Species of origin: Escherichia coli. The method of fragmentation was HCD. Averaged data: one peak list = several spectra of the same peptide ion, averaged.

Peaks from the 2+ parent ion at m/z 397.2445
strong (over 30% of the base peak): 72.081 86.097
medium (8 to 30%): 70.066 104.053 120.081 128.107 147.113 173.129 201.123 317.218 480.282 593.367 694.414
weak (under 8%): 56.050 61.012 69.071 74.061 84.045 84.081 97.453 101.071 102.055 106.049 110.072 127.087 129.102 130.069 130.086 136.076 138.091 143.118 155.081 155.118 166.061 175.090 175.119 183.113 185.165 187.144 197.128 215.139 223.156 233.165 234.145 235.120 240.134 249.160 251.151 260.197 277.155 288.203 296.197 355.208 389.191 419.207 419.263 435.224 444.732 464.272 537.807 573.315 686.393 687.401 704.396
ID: VTLYGIK - 99%
Elemental formula: C38H64N8O10
Monoisotopic mass: 792.4745 Da
Backbone bonds with an ion: 6 of 6
From protein: Protein YffB (yffB, P24178)
Species: Escherichia coli
Fragment ions:
72.08,Imm-V
74.06,Imm-T
84.08,Imm-K-NH3
86.10,Imm-L/I
129.10,y1-H2O
130.09,y1-NH3
136.08,Imm-Y
147.11,y1
173.13,a2
183.11,b2-H2O
187.14,TL-CO internal
197.13,TL-H2O internal
201.12,b2
215.14,TL internal
249.16,LY-CO internal
260.20,y2
277.16,LY internal
296.20,b3-H2O
317.22,y3
435.22,TLYG internal
480.28,y4
593.37,y5
694.41,y6